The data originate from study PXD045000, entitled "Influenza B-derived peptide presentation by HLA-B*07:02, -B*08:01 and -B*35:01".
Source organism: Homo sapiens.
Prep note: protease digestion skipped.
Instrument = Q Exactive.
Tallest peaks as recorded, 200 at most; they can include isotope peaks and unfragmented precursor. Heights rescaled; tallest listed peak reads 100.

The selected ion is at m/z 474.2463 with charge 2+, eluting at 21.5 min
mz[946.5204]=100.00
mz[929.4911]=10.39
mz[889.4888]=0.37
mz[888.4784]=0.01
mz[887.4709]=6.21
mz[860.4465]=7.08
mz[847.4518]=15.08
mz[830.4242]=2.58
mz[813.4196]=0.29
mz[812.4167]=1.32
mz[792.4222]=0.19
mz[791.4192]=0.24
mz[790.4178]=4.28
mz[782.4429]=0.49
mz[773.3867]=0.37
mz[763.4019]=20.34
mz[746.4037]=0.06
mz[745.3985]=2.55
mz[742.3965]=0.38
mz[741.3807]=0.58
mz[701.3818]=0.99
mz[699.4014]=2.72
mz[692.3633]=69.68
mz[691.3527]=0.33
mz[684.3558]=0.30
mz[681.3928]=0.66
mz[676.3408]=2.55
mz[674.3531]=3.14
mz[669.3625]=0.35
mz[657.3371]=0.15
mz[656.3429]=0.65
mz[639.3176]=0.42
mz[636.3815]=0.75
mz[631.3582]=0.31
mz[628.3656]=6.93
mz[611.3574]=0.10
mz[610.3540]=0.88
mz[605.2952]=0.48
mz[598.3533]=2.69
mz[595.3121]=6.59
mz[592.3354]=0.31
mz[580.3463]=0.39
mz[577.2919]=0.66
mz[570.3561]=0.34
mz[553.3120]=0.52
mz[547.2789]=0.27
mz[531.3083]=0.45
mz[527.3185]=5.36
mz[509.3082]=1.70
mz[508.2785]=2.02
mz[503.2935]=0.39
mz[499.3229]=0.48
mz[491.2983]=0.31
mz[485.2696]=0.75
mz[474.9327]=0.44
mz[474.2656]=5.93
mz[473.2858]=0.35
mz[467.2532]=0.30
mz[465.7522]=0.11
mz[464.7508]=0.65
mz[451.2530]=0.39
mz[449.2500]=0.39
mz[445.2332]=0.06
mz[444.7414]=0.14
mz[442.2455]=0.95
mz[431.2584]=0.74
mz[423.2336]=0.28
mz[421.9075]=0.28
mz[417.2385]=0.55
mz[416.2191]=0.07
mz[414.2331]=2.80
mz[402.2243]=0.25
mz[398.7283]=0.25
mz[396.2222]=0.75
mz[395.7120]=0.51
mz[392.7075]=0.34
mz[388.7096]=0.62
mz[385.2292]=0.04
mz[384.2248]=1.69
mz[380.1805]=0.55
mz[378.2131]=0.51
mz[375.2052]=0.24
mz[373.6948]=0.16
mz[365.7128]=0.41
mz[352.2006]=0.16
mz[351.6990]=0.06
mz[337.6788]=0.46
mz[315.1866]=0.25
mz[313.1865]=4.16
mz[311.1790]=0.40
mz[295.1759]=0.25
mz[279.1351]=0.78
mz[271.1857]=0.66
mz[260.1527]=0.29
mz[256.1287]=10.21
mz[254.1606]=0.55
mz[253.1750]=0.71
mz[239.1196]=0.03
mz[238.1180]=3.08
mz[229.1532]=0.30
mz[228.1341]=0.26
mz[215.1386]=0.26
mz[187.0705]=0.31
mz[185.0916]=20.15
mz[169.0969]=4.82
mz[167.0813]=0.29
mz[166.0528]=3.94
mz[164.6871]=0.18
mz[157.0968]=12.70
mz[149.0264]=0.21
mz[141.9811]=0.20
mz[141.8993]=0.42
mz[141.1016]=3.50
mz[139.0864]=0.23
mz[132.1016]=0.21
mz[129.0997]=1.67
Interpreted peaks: int PA-CO 141.10 | a2 157.10 | y1 166.05 | b2-H2O 167.08 | int PA 169.10 | b2 185.09 | y2-CH4SO 215.14 | a3 228.13 | b3-H2O 238.12 | b3-H2O isotope 239.12 | b3 256.13 | y2 279.14 | int PSK-H2O 295.18 | int PSK 313.19 | y6-H2O++ 337.68 | y7-NH3++ 373.69 | y3 380.18 | int APSK 384.22 | int APSK isotope 385.23 | int PSKT 414.23 | parent-CH4SO++ 442.25 | y4 508.28 | int PSKTL 527.32 | y5-CH4SO 531.31 | y5 595.31 | y6-CH4SO 628.37 | y6-H2O 674.35 | y6 692.36 | y7-CH4SO 699.40 | y7 763.40 | b8 782.44 | y8 860.45
Hits:
- SPAPSKTLM[Oxidation] (99%)
Mods: oxidation on M9 | Calculated monoisotopic mass: 946.4794 Da | Share of listed intensity explained: 52% | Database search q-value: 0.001 | From protein: Nuclear factor NF-kappa-B p105 subunit (NFKB1, P19838) | Organism: Homo sapiens | Stretches of unproven order: none